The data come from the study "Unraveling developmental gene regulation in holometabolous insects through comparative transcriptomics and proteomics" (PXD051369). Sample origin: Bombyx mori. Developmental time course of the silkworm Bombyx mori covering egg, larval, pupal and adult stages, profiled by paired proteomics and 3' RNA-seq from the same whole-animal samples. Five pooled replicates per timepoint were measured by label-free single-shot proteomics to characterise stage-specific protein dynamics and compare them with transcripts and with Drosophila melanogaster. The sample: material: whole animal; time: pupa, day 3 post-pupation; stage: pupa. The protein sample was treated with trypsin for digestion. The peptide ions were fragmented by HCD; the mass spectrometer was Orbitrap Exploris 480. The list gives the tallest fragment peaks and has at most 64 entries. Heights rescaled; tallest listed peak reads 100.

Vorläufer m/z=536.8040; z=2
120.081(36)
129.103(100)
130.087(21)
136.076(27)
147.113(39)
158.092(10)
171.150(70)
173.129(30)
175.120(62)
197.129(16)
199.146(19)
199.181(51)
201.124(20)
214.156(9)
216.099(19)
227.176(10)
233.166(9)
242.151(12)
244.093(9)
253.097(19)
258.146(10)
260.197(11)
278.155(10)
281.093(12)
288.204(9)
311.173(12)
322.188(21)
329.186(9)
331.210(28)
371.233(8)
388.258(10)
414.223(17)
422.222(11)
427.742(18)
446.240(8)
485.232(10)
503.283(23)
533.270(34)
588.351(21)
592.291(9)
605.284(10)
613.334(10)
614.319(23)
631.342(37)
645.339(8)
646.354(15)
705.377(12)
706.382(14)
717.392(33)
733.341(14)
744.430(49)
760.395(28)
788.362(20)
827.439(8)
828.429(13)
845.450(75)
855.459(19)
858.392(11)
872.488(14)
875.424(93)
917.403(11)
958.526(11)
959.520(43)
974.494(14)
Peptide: LSQIQDQLK
Assignment confidence: high, 99%
PTMs: none
Chemical formula: C46H81N13O16
Error: +1.0 ppm
Share of listed intensity explained: 34%
Cleavages seen: 8 of 8
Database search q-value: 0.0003
Protein: Alpha-taxilin (A0A8R2QU18)
Protein positions: 404-412
Organism: Bombyx mori
Observed mass: 1071.593 Da
Assigned peaks: 147.113: y1+ | 260.197: y2+ | 388.258: y3+ | 503.283: y4+ | 631.342: y5+ | 744.430: y6+ | 872.488: y7+ | 959.520: y8+ | 201.124: b2+ | 329.186: b3+ | 129.103: y1-H2O+ | 130.087: y1-NH3+ | 371.233: y3-NH3+ | 613.334: y5-H2O+ | 614.319: y5-NH3+ | 855.459: y7-NH3+ | 427.742: y7-H2O++ | 311.173: b3-H2O+ | 173.129: a2+
Another precursor seems to contribute: VVDNLSDVGR [z=2] - 175.120: y1+ | 199.146: b2+ | 331.210: y3+ | 446.240: y4+ | 533.270: y5+ | 646.354: y6+ | 760.395: y7+ | 875.424: y8+ | 974.494: y9+